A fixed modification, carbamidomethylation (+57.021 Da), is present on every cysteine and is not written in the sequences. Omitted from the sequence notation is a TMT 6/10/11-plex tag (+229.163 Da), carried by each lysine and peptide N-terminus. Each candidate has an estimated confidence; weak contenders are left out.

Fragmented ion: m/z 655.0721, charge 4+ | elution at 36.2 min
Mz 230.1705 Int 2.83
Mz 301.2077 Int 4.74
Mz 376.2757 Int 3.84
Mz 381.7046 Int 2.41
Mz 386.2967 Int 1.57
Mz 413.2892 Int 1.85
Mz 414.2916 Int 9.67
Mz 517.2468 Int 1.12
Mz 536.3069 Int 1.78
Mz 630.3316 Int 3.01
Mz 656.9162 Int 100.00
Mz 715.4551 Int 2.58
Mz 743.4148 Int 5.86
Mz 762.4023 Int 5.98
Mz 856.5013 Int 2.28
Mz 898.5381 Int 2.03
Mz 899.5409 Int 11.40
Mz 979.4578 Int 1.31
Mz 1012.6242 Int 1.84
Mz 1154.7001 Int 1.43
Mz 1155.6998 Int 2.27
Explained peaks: 376.2757 is y1, 230.1705 is whole tag
What it could be: {"NNYHSEAFSVNFADSEEAK": "low"}

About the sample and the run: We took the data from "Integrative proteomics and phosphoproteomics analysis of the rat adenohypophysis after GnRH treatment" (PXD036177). The material is from Rattus norvegicus. Sample details: material: adenohypophysis; multiplexed conditions: negative control and GnRH (gonadorelin) treated. Enzyme used for proteolysis: trypsin. Spectra were acquired by HCD fragmentation; the instrument was Q Exactive HF.